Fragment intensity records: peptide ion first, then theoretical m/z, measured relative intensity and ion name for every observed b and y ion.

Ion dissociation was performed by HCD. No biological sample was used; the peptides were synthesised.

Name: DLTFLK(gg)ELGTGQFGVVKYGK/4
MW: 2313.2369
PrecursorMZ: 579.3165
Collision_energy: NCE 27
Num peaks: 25
147.113 7 y1
204.134 4 y2
229.118 43 b2
330.166 16 b3
367.198 6 y3
395.221 6 y11+++
449.263 14 y8++
513.293 8 y9++
541.803 24 y10++
575.649 17 y15+++
590.318 9 b5
592.327 17 y11++
594.361 12 y5
613.344 38 y16+++
620.838 100 y12++
662.367 51 y17+++
677.380 34 y13++
696.049 83 y18+++
741.901 33 y14++
750.451 22 y7
811.415 7 b14++
862.970 19 y15++
897.519 10 y8
919.512 23 y16++
961.499 16 b7

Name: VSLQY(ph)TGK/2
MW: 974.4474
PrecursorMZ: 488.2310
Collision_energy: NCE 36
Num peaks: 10
147.113 21 y1
187.108 38 b2
204.134 34 y2
305.182 42 y3
338.639 2 y5++
395.181 8 y6++
548.212 100 y4
676.270 40 y5
789.354 46 y6
876.386 83 y7

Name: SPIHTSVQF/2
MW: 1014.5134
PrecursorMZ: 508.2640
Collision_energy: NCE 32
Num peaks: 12
166.086 100 y1
185.092 5 b2
268.645 2 b5++
294.145 15 y2
312.161 8 b6++
361.695 9 b7++
425.725 6 b8++
435.235 25 b4
536.283 27 b5
623.315 45 b6
722.383 44 b7
850.442 27 b8

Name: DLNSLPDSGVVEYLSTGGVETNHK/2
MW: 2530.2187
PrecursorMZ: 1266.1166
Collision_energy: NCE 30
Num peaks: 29
229.118 12 b2
284.172 4 y2
343.161 17 b3
398.215 4 y3
430.193 50 b4
499.262 10 y4
543.277 16 b5
628.305 9 y5
727.373 2 y6
784.395 5 y7
841.416 21 y8
842.389 4 b8
888.942 7 y17++
899.411 2 b9
942.464 16 y9
946.455 2 y18++
994.982 100 y19++
998.479 5 b10
1029.496 33 y10
1051.524 11 y20++
1095.040 8 y21++
1097.547 3 b11
1142.580 18 y11
1152.061 6 y22++
1208.603 4 y23++
1226.590 2 b12
1305.643 14 y12
1434.686 9 y13
1533.754 6 y14

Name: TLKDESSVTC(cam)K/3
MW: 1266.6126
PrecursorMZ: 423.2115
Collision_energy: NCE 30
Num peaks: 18
147.113 15 y1
215.139 9 b2
254.133 4 y4++
294.155 2 b5++
307.143 39 y2
337.671 2 b6++
408.191 100 y3
458.261 7 b4
507.260 35 y4
527.248 22 y9++
583.790 8 y10++
587.304 9 b5
594.292 29 y5
674.336 5 b6
681.324 9 y6
761.368 8 b7
810.366 5 y7
925.393 16 y8

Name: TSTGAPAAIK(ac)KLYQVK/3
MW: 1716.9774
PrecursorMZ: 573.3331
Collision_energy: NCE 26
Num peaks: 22
147.113 3 y1
189.087 18 b2
246.181 3 y2
374.240 2 y3
418.193 1 b5
474.797 1 y7++
531.340 2 y8++
537.303 4 y4
566.858 4 y9++
602.377 4 y10++
650.387 4 y5
650.903 100 y11++
686.422 14 y12++
714.932 63 y13++
765.456 97 y14++
778.482 4 y6
808.972 17 y15++
948.588 5 y7
1061.672 3 y8
1132.709 2 y9
1203.746 1 y10
1300.799 2 y11